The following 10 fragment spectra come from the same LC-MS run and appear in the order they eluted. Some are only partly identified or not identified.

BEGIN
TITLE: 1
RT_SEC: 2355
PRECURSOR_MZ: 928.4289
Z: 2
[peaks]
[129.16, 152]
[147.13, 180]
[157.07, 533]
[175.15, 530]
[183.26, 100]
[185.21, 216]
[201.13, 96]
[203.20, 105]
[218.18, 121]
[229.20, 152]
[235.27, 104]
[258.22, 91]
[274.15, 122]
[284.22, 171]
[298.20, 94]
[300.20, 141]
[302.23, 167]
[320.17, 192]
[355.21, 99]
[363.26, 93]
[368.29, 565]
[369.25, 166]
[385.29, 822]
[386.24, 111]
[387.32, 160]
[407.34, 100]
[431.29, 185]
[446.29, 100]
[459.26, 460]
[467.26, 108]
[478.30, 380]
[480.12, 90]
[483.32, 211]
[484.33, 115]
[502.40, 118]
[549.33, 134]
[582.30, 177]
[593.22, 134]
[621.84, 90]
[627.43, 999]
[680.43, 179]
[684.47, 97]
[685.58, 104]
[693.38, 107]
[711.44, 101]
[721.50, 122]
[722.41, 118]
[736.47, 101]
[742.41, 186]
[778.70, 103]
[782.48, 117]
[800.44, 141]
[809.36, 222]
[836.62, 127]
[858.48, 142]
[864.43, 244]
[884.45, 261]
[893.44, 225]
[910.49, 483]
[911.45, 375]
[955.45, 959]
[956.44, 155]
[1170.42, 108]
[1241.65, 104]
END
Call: ALN[+0.9840]SVEASQPHQDAMEK (prob. 0.90); ALNSVEASQ[+0.9840]PHQDAMEK (prob. 0.05)
The site of the modification is ambiguous.
PTMs: deamidation on N3 | Elemental formula: C76H122N22O30S | Precursor neutral mass: 1854.843 Da
Labelled peaks (best match):
y1-H2O	129.16
y1	147.13
a2	157.07
b2	185.21
y2-H2O	258.22
b3	300.20
b4	387.32
y3	407.34
y4	478.30
y5	593.22
y6	721.50
y15 2+	836.62
y7	858.48
b9-NH3	884.45
y8	955.45
y8 M+1	956.44
y10	1170.42
y11	1241.65

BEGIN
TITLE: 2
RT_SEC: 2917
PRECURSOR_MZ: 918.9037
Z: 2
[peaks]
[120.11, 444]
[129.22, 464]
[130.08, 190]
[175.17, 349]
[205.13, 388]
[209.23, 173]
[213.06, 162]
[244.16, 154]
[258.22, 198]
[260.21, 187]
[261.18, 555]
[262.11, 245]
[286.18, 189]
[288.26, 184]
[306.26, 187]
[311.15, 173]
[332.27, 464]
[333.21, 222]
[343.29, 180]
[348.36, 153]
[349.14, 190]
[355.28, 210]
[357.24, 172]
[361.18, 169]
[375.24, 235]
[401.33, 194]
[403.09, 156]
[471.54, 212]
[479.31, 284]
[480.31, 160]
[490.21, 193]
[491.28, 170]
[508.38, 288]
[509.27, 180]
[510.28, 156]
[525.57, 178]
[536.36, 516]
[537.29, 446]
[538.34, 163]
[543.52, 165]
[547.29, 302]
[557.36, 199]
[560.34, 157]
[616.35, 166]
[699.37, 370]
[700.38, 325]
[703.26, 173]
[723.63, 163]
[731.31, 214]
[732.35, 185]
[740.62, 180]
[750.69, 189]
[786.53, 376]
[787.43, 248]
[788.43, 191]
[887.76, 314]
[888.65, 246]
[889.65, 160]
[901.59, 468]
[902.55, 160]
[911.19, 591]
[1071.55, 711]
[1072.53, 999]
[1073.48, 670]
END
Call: FGTSN[+0.9840]GSNPSTSYGFANK (prob. 0.85); FGTSNGSN[+0.9840]PSTSYGFANK (prob. 0.10)
The site of the modification is ambiguous.
PTMs: deamidation on N5 | Elemental formula: C79H113N21O30 | Precursor neutral mass: 1835.793 Da
Labelled peaks (best match):
y1-H2O	129.22
b2	205.13
y2-NH3	244.16
y2	261.18
b3-H2O	288.26
b3	306.26
y3	332.27
b4-H2O	375.24
y4	479.31
b5-H2O	490.21
b5	508.38
y5	536.36
b6-H2O	547.29
y6	699.37
y7	786.53
y7 M+1	787.43
y10	1071.55

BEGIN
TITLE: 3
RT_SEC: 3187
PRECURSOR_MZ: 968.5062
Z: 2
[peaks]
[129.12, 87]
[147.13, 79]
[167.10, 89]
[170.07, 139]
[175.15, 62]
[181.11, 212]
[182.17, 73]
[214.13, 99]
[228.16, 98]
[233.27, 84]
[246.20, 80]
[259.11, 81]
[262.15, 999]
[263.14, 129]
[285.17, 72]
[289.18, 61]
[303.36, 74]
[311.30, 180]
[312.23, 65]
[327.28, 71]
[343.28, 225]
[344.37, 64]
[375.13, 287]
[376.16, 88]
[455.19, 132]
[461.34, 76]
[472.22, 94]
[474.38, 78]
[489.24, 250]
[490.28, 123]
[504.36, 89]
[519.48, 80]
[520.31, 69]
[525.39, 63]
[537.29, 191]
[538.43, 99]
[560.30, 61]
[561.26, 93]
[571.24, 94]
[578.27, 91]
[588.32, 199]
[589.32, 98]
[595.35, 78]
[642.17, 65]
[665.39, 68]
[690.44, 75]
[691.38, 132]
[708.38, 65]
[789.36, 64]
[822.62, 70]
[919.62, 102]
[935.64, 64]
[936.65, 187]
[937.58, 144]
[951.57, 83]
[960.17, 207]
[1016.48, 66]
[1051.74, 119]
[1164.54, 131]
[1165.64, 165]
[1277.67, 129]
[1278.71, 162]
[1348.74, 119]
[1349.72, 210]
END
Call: NM[+15.9949]INVALNNGTLQH[+57.0215]PVK (prob. 0.75); anything else (prob. 0.25)
Precursor neutral mass: 1934.998 Da
Labelled peaks:
y1-H2O	129.12
y1	147.13
y2-H2O	228.16
y2	246.20
b2	262.15
y3	343.28
b3	375.13
b3 M+1	376.16
a4	461.34
b4-NH3	472.22
b4	489.24
y4	537.29
a5	560.30
b5-NH3	571.24
b5	588.32
b5 M+1	589.32
b6-NH3	642.17
y5	665.39
y8	936.65
y8 M+1	937.58
y10	1164.54
y11	1277.67
y12	1348.74

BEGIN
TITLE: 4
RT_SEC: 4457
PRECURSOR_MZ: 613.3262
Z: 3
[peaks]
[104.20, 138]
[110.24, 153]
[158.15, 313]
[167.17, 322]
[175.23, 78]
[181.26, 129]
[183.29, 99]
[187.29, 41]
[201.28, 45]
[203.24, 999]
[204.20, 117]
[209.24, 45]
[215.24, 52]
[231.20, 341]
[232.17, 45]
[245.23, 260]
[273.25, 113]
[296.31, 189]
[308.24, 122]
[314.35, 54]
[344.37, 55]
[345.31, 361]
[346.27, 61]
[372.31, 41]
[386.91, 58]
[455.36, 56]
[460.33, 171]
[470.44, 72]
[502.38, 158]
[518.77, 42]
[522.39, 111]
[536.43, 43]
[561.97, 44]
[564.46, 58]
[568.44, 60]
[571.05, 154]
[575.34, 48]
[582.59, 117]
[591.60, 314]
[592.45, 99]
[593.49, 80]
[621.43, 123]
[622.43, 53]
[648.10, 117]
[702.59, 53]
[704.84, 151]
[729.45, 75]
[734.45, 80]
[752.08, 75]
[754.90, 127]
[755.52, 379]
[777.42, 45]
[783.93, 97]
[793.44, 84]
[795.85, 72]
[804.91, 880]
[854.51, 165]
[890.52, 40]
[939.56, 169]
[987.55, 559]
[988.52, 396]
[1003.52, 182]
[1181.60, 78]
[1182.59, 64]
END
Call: not identified
Precursor neutral mass: 1836.957 Da

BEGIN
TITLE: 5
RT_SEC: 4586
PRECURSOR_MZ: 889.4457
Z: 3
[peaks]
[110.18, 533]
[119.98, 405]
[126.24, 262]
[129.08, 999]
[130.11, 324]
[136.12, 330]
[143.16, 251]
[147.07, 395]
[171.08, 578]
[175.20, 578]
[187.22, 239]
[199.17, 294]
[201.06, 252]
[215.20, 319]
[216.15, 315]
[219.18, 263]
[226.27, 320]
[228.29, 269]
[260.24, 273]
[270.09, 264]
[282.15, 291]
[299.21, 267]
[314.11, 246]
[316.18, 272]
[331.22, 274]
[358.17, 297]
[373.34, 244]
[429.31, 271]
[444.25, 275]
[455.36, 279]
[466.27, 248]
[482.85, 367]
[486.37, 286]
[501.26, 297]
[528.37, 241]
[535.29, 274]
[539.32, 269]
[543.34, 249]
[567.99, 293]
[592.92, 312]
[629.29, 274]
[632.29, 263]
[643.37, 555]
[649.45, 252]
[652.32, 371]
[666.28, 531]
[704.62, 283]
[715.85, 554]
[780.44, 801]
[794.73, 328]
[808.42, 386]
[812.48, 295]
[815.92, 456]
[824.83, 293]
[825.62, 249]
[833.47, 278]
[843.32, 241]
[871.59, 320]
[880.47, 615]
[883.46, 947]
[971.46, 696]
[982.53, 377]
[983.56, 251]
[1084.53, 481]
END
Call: KVANDQSIDLVVDANTVAYNSSDVK selected as M+1 (prob. 0.75); KVANDQSIDLVVDAN[+0.9840]TVAYNSSDVK (prob. 0.10)
Precursor neutral mass: 2665.315 Da (M+1 peak)
Labelled peaks (best match):
y1-H2O	129.08
immonium Y	136.12
y1	147.07
b2 or y2-H2O	228.29
b3-NH3	282.15
b3	299.21
b9 2+	486.37
b5	528.37
y5	535.29
y6-NH3	632.29
y6	649.45
y7	812.48
b16-H2O 2+	833.47
b9	971.46
y9	982.53
y9 M+1	983.56
b10	1084.53

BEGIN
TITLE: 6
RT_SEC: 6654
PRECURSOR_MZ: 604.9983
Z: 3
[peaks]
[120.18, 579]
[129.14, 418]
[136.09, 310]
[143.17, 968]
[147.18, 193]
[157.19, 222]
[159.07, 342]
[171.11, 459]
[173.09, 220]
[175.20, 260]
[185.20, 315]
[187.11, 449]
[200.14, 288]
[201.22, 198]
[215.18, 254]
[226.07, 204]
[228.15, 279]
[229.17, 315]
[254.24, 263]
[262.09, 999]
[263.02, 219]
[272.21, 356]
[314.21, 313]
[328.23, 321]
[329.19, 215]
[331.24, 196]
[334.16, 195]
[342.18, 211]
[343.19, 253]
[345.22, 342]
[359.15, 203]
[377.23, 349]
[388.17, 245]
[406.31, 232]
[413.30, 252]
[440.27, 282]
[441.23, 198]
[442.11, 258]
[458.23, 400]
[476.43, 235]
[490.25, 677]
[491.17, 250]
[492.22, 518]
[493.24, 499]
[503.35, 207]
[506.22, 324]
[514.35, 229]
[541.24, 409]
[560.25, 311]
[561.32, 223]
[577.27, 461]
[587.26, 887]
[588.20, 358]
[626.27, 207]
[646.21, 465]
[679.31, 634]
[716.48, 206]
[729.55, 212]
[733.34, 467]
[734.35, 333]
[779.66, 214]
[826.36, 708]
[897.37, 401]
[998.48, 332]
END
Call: GGNIDVLVQALSGVLN[+0.9840]SR (prob. 0.98)
PTMs: deamidation on N16 | Elemental formula: C77H133N23O27 | Precursor neutral mass: 1811.973 Da
Labelled peaks:
y1	175.20
b3 or b5 2+	229.17
y2	262.09
b4	342.18
y3-H2O	359.15
y3	377.23
y4	490.25
y4 M+1	491.17
y10-H2O 2+	514.35
b11 2+	541.24
y6	646.21
y13 2+	679.31
y7	733.34

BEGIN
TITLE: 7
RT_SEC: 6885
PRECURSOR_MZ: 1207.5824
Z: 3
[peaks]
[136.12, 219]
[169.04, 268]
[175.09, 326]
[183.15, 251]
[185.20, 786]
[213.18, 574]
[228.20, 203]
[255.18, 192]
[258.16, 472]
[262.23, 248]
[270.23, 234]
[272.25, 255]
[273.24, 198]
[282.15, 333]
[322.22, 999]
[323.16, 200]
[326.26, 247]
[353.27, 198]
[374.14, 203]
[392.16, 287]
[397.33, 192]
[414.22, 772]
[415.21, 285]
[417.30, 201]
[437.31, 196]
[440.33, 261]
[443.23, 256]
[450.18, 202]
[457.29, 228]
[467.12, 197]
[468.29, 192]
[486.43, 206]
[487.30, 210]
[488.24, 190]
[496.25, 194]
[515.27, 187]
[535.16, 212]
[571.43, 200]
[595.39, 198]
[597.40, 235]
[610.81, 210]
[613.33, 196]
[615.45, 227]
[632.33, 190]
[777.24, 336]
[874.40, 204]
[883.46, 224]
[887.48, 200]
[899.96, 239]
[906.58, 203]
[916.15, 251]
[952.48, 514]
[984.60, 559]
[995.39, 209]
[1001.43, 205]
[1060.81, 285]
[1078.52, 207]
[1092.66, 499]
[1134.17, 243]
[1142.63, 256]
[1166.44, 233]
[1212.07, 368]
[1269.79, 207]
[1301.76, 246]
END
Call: VLGTNFDGSQN[+0.9840]GVFTDRPGVLSTDFFANLLDM[+15.9949]R (prob. 0.35); anything else (prob. 0.65)
Precursor neutral mass: 3619.725 Da
Labelled peaks:
y1	175.09
a2	185.20
b2	213.18
b3	270.23
y2	322.22
b4-H2O	353.27
y3	437.31
a5	457.29
b6	632.33
y6	777.24
b9-NH3	874.40
y16 2+	906.58
y17 2+	984.60
y8	995.39
b10-H2O	1001.43
y19 2+	1092.66
y9	1142.63
y20 2+	1166.44
y23 2+	1301.76

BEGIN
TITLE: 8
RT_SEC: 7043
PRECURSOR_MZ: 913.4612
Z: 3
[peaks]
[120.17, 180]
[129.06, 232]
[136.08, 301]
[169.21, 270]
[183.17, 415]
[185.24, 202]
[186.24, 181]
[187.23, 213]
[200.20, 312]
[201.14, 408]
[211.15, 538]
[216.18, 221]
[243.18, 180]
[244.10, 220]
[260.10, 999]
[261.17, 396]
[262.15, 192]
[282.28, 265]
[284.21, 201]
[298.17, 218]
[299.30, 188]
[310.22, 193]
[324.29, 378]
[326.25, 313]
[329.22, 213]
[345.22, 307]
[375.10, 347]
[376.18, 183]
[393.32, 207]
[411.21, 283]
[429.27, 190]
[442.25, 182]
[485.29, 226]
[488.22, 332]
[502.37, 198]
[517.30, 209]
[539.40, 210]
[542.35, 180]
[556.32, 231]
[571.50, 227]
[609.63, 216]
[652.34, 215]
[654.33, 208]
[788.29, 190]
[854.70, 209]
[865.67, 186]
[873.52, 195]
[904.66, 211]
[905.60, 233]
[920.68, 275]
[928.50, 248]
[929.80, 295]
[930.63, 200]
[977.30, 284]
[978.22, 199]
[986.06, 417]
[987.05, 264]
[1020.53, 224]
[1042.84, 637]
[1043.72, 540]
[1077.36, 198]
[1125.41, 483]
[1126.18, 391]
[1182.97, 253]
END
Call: SGDIDPAIIFHLHDTLGMSVDEINK selected as M+1 (prob. 0.45); anything else (prob. 0.55)
Precursor neutral mass: 2737.362 Da (M+1 peak)
Labelled peaks:
immonium F	120.17
y1-H2O	129.06
y2-NH3	244.10
b3	260.10
y4-H2O	485.29
b5	488.22
b16 2+	873.52
y16 2+	928.50
y19 2+	1077.36
y20 2+	1125.41
b22 2+ or y21 2+	1182.97

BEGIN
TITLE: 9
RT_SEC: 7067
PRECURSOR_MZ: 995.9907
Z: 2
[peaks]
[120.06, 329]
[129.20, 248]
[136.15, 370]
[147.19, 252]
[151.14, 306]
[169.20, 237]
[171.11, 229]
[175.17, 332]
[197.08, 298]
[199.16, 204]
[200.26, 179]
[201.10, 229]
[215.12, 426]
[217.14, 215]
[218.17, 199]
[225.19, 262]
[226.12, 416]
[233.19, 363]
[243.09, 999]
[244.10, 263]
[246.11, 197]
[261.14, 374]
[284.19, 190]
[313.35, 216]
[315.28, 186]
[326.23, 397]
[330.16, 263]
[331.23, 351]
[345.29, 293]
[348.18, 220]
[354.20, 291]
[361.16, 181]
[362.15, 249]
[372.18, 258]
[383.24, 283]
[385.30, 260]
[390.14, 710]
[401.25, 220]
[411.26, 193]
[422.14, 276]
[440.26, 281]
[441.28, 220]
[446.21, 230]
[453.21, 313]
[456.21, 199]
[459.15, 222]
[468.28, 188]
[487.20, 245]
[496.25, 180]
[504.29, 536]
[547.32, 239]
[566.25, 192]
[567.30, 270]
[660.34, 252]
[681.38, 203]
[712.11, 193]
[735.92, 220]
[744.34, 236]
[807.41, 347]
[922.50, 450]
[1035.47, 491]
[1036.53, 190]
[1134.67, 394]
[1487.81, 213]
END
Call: [+42.0106]-M[+15.9949]AENPQQVLDFLTDLAK (prob. 0.60); anything else (prob. 0.40)
Precursor neutral mass: 1989.967 Da
Labelled peaks:
immonium F	120.06
y1-H2O	129.20
y1	147.19
y2-NH3	201.10
y2	218.17
a2	233.19
b2-H2O	243.09
b2	261.14
y3	331.23
a3	362.15
b3-H2O	372.18
b3	390.14
y4	446.21
b4-NH3	487.20
b4	504.29
y5	547.32
y6	660.34
y13 2+	744.34
y7	807.41
y8	922.50
y9	1035.47
y9 M+1	1036.53
y10	1134.67
y13	1487.81

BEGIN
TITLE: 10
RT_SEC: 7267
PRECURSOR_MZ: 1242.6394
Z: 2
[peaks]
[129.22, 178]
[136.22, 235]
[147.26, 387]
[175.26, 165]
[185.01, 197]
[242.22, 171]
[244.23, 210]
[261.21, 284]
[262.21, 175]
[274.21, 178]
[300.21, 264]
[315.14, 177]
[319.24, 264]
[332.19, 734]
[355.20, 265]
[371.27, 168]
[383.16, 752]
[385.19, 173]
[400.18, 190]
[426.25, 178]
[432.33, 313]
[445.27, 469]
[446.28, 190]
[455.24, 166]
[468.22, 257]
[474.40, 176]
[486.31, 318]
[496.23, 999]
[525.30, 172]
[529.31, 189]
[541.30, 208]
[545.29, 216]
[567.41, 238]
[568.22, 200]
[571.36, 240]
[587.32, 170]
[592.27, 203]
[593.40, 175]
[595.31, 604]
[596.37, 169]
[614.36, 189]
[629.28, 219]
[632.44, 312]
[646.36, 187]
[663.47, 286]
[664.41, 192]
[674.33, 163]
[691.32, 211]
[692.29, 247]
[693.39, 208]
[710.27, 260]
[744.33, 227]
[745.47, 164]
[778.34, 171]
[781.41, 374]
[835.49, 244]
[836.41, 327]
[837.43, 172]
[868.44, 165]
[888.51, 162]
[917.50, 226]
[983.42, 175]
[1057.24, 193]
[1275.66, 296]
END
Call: VN[-17.0265]GELVDASDLIENDATLSIITAK (prob. 0.70); anything else (prob. 0.30)
Precursor neutral mass: 2483.264 Da
Labelled peaks:
y1-H2O	129.22
y1	147.26
y3	319.24
a4	355.20
b4	383.16
y4	432.33
a5	468.22
b5	496.23
y5	545.29
a6	567.41
b6	595.31
b6 M+1	596.37
y6-H2O	614.36
y6	632.44
b7-H2O	692.29
b7	710.27
y7	745.47
b8	781.41
b9	868.44
y9	917.50
b10	983.42
y12	1275.66

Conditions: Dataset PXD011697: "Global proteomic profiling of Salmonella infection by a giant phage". The proteins had been digested by trypsin. Mass spectrometer: Orbitrap Fusion Lumos. Fragment m/z values are accurate only to about 0.5.